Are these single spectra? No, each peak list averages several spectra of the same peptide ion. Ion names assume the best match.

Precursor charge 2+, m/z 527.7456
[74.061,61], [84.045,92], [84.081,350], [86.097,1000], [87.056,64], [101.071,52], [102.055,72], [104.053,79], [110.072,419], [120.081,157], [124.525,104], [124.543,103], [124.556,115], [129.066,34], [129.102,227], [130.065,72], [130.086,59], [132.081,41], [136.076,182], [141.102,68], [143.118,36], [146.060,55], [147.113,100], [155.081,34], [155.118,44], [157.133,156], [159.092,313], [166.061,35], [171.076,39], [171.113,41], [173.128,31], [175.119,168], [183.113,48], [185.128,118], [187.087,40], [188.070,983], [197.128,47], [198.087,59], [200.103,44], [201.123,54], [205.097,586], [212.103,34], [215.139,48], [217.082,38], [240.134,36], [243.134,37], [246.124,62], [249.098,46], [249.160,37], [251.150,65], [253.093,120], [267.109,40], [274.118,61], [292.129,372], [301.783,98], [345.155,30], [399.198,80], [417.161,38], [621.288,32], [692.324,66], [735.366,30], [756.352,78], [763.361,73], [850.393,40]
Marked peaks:
84.045 → immonium E-H2O
84.081 → immonium K-NH3
102.055 → immonium E
120.081 → immonium F
159.092 → immonium W
187.087 → y1-H2O
205.097 → y1
274.118 → y2-H2O
292.129 → y2
345.155 → y3-H2O
417.161 → internal SEEA
621.288 → b5
692.324 → b6
735.366 → a7
763.361 → b7
850.393 → b8
Leading candidate: KFSEEAASW (99%)
Bonds covered: 4 of 8; Protein's organism: Escherichia coli; Order not fixed by the main ion series: K1-E5

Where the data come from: The material is from Escherichia coli. The peptide ions were fragmented by HCD.